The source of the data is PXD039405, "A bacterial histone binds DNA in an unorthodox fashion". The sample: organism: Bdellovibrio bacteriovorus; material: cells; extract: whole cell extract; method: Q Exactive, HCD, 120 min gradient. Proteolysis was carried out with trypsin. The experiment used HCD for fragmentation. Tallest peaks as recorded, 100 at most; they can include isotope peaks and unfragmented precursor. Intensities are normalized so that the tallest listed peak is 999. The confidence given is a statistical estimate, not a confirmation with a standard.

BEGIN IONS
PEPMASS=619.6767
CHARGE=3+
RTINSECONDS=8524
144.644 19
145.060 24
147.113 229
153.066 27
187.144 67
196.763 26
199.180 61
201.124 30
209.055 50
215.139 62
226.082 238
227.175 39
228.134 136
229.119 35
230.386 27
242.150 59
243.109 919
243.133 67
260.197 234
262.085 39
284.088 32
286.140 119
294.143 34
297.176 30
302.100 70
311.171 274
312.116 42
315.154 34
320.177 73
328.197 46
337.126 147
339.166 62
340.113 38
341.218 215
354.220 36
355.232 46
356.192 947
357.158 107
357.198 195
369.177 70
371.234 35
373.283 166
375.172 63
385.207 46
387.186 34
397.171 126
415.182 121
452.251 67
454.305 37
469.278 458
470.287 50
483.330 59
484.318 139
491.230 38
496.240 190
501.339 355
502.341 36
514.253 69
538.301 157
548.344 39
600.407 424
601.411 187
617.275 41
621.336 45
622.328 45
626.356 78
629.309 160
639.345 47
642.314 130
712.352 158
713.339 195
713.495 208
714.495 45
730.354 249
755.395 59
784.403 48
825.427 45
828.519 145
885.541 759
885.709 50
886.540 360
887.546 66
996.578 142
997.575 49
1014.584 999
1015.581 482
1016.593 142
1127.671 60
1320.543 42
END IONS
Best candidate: NQIIC[+57.0215]TIEGDLVQILK (99%)
Modified residues: carbamidomethylation on C5
Chemical formula: C81H141N21O26S
Explained intensity: 81%
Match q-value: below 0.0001
Measured neutral mass: 1856.008 Da
Fragment ions: y1 at 147.11, y2 at 260.20, y3 at 373.28, y3^2 at 187.14, y4 at 501.34, y5 at 600.41, y6 at 713.50, y7 at 828.52, y8 at 885.54, y9 at 1014.58, y10 at 1127.67, b2 at 243.11, b3 at 356.19, b4 at 469.28, b5 at 629.31, b6 at 730.35, y4-H2O at 483.33, y4-NH3 at 484.32, y9-H2O at 996.58, b2-NH3 at 226.08, b3-NH3 at 339.17, b4-NH3 at 452.25, b6-H2O at 712.35, b7-H2O at 825.43, a3 at 328.20, internal II-CO at 199.18, internal DL-CO at 201.12, internal TI at 215.14, internal II at 227.18, internal VQ at 228.13, internal DL at 229.12, internal QI at 242.15, internal IE at 243.13, internal C[+57.0215]T at 262.09, internal EGD-H2O at 284.09, internal GDL at 286.14, internal EGD at 302.10, internal LVQ at 341.22, internal QII at 355.23, internal IC[+57.0215]T-H2O at 357.16, internal IC[+57.0215]T at 375.17, internal GDLV at 385.21, internal IEGD at 415.18, internal LVQI at 454.31, b3 M+1 at 357.20, y4 M+1 at 502.34, y5 M+1 at 601.41, y6 M+1 at 714.50, y8 M+1 at 886.54, y8 M+2 at 887.55, y9-H2O M+1 at 997.58, y9 M+1 at 1015.58, y9 M+2 at 1016.59